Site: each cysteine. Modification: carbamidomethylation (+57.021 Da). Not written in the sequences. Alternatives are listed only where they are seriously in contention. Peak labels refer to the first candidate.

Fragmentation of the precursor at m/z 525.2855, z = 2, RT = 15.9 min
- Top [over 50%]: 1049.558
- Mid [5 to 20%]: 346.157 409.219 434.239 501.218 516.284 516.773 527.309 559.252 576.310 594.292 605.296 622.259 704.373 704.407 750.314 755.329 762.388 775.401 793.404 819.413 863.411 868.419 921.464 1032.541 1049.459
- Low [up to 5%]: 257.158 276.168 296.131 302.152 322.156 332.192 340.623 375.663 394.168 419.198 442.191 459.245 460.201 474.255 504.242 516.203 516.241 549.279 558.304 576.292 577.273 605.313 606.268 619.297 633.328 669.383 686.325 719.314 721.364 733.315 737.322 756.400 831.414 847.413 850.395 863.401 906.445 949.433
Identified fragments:
257.16 → b2
346.16 → y3
474.26 → y4
516.28 → precursor-H2O^2
516.77 → precursor-NH3^2
558.30 → b5-H2O
576.31 → b5
704.41 → b6
775.40 → y7-H2O
793.40 → y7
921.46 → y8
1049.56 → precursor
Rank 1: KQATFKPTE
Confidence: 0.95
Calculated monoisotopic mass: 1048.5553 Da; Bond coverage: 4 of 8; Source protein: Uncharacterized protein (CCNA_03941, A0A0H3IZC6); Species: Caulobacter vibrioides; Measured neutral mass: 1048.556 Da; Specificity: one end was not made by the enzyme

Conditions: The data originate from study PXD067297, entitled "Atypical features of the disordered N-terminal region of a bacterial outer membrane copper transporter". Sample origin: Caulobacter vibrioides NA1000. The protease here was trypsin. The experiment used timsTOF Pro as its mass spectrometer.